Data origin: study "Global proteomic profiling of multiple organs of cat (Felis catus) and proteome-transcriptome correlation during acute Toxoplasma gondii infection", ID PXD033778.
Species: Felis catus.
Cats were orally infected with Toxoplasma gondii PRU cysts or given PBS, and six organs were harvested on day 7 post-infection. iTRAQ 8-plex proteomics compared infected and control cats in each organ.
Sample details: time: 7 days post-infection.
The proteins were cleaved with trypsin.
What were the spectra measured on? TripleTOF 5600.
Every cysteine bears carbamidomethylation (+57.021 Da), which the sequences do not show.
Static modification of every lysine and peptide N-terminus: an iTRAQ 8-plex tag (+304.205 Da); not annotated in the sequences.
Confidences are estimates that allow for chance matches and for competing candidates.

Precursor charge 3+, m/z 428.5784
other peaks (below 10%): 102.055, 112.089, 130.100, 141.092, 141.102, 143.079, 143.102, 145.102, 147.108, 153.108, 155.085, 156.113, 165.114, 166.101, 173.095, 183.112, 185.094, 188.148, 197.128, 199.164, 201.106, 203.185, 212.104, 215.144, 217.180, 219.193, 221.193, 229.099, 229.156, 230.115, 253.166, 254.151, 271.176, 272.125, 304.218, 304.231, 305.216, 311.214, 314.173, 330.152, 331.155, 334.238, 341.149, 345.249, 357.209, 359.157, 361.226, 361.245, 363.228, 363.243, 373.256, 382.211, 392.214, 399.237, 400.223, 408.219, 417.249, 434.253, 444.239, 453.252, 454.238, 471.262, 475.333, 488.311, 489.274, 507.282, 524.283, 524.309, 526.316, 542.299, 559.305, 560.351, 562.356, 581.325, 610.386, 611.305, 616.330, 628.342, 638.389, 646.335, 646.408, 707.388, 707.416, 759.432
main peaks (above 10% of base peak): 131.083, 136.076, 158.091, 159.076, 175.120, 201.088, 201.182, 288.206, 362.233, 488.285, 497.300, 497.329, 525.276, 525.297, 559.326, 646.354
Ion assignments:
| m/z | ion |
|---|---|
| 175.120 | y1 +R |
| 417.249 | y3 +IE |
| 646.354 | y5 +QT |
| 759.432 | y6 +L |
| 362.233 | b1 +G |
| 525.297 | b2 +Y |
| 638.389 | b3 +L |
| 158.091 | y1-NH3 |
| 399.237 | y3-H2O |
| 400.223 | y3-NH3 |
| 628.342 | y5-H2O |
| 507.282 | b2-H2O |
| 334.238 | a1 |
| 497.300 | a2 |
| 610.386 | a3 |
| 212.104 | internal QT-H2O |
| 230.115 | internal QT |
| 102.055 | Imm-E |
| 136.076 | Imm-Y |
| 305.216 | tag ion |
Call: GYLQTIER [likely, 80%]; alternatively GYLQTEIR [unlikely, 15%]
These differ by one swap of neighbours.